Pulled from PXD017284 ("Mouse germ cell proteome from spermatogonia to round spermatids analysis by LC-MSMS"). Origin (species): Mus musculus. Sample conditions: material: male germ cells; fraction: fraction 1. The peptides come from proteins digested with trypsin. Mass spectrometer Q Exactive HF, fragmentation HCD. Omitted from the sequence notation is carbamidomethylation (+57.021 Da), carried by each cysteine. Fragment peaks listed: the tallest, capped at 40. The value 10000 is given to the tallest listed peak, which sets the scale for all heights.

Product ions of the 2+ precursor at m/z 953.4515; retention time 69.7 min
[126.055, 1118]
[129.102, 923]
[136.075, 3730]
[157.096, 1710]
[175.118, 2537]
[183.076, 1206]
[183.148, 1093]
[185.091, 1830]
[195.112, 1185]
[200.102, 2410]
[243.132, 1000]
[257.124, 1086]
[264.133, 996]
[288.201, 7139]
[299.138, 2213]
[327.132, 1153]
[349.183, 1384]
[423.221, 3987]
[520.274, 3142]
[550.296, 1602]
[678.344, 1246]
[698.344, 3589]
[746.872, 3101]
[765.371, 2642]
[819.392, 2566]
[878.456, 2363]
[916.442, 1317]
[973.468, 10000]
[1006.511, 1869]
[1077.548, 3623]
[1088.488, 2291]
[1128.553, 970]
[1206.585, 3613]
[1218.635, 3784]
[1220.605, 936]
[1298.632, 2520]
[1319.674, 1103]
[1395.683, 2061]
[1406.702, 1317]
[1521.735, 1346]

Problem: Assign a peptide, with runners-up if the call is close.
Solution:
1) AQGQDSLEAQLSSLESSR (99%)

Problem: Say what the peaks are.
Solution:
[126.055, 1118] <unassigned>
[129.102, 923] <unassigned>
[136.075, 3730] <unassigned>
[157.096, 1710] <unassigned>
[175.118, 2537] <y1+>
[183.076, 1206] <b2-NH3+>
[183.148, 1093] <unassigned>
[185.091, 1830] <unassigned>
[195.112, 1185] <unassigned>
[200.102, 2410] <b2+>
[243.132, 1000] <unassigned>
[257.124, 1086] <b3+>
[264.133, 996] <unassigned>
[288.201, 7139] <unassigned>
[299.138, 2213] <unassigned>
[327.132, 1153] <unassigned>
[349.183, 1384] <y3+>
[423.221, 3987] <unassigned>
[520.274, 3142] <unassigned>
[550.296, 1602] <unassigned>
[678.344, 1246] <y6+>
[698.344, 3589] <unassigned>
[746.872, 3101] <unassigned>
[765.371, 2642] <y7+>
[819.392, 2566] <unassigned>
[878.456, 2363] <y8+>
[916.442, 1317] <unassigned>
[973.468, 10000] <unassigned>
[1006.511, 1869] <y9+>
[1077.548, 3623] <y10+>
[1088.488, 2291] <unassigned>
[1128.553, 970] <unassigned>
[1206.585, 3613] <y11+>
[1218.635, 3784] <unassigned>
[1220.605, 936] <unassigned>
[1298.632, 2520] <unassigned>
[1319.674, 1103] <y12+>
[1395.683, 2061] <unassigned>
[1406.702, 1317] <y13+>
[1521.735, 1346] <y14+>